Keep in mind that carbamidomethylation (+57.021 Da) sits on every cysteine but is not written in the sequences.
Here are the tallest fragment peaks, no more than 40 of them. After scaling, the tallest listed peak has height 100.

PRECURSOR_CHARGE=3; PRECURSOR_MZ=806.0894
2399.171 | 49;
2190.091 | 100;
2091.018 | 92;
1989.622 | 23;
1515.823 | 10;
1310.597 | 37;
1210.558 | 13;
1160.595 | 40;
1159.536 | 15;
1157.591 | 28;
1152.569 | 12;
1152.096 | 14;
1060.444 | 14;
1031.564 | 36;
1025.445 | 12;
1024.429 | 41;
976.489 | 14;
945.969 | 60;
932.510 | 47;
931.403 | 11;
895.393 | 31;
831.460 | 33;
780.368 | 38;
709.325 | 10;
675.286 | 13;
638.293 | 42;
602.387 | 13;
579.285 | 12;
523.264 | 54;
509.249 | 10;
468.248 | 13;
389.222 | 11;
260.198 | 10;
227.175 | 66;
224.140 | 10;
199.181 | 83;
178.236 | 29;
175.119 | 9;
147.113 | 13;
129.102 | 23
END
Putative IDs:
1. ILVSCGRN[Deamidated]AGQVEVTNDGATILK, 80%
2. ILVSCGRNAGQ[Deamidated]VEVTNDGATILK, 10%
Protein: T-complex protein 1 subunit beta (LOC113508363, A0A7E5X1U5)
Measured neutral mass: 2415.246 Da
Peak assignments for the leading candidate: 147.11 y1+ +K; 260.20 y2+ +L; 602.39 y6+; 831.46 y8+ +ND; 932.51 y9+ +T; 1031.56 y10+ +V; 1160.60 y11+ +E; 1515.82 y15+; 2091.02 y20+; 2190.09 y21+ +V; 1152.10 y22++ +L; 227.18 b2+ +IL; 1157.59 b11+; 579.29 b11++; 129.10 y1-H2O+; 199.18 a2+

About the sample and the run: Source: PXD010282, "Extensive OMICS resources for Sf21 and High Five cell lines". Species in the dataset: Spodoptera frugiperda and Trichoplusia ni. Experimental condition: strain: High Five; material: cells; extract: tryptic peptides, high pH reversed-phase prefractionated; method: MaxQuant Andromeda peak list, HCD FTMS. Digested with trypsin. The software merged each recognised isotope cluster into one peak at charge 1.